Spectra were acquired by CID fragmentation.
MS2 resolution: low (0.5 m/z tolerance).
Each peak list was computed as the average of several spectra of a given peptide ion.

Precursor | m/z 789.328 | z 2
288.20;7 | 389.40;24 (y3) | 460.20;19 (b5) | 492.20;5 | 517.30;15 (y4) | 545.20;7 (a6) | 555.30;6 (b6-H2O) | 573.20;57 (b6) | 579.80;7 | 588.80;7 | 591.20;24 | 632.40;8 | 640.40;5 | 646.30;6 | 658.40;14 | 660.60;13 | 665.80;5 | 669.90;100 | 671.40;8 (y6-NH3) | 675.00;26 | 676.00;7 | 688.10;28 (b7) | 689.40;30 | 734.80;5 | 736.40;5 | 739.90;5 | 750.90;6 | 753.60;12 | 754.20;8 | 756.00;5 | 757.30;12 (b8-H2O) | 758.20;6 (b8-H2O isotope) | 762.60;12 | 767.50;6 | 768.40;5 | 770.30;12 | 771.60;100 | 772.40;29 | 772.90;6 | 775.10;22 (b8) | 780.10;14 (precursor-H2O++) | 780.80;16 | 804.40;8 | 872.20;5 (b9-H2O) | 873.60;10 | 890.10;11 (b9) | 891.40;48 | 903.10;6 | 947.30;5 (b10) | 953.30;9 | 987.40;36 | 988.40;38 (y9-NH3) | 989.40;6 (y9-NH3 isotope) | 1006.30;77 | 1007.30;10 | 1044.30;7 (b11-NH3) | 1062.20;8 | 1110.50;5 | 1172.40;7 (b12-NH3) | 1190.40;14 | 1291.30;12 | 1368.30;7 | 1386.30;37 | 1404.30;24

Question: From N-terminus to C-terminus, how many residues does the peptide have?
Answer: Residues: 15.

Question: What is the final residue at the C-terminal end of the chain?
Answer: It is arginine (R).

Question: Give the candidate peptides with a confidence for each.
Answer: {"C[+39.9949]SGDGLDSDGNQTLR": "firm, 99%"}

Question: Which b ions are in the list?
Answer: b5, b6, b7, b8, b9 and b10.

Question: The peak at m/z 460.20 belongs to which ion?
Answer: m/z 460.20 represents b5, namely the first 5 residues (CSGDG), charge 1+.

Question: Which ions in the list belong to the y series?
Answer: y3 and y4.